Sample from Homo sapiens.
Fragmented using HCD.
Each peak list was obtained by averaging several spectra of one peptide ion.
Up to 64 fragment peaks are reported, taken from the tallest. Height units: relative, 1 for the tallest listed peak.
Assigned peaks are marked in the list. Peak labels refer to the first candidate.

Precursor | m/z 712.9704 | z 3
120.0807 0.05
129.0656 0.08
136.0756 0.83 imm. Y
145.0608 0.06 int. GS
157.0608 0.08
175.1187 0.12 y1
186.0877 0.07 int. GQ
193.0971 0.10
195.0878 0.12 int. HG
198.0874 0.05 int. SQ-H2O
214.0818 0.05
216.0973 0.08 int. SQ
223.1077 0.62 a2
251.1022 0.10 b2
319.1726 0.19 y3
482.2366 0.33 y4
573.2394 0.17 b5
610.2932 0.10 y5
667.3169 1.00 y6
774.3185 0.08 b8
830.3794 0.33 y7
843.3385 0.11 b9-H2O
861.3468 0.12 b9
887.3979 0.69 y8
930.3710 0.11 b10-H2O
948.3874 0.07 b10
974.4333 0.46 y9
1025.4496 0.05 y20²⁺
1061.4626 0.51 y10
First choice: SYGQHGSGSSQSSGYGQYGSR
Estimated probability: 99%
Modified residues: none; Bond coverage: 15 of 20